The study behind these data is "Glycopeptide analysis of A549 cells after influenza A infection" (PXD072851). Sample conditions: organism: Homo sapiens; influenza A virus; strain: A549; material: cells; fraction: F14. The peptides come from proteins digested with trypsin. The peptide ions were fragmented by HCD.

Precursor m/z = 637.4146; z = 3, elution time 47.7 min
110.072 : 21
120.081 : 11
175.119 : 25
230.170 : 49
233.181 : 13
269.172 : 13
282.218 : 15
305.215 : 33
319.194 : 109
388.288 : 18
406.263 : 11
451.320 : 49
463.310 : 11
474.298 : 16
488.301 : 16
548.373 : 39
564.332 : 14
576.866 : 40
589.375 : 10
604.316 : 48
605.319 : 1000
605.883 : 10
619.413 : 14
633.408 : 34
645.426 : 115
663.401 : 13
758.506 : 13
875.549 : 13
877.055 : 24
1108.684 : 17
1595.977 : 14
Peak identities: y1 +K(+304.21) (451.320) | y2 +P (548.373) | y3 +P (645.426) | y4 +L (758.506) | b1 +(+304.21)-T (406.263) | b3 +GT (564.332) | b4 +V (663.401) | b6(2+) +GK(+304.21) (576.866) | b7(2+) +L (633.408) | intact tag (305.215)
Best match: (+304.21)-TGTVGK(+304.21)LPPK(+304.21) - high
Monoisotopic mass: 1909.2182 Da
Error: +2.0 ppm
Bond coverage: 7 of 9
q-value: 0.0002
Protein: Kanadaptin (SLC4A1AP, Q9BWU0)
Residues: 567-576
Neutral mass: 1909.222 Da
Order not fixed by the main ion series: G2-T3, G5-K6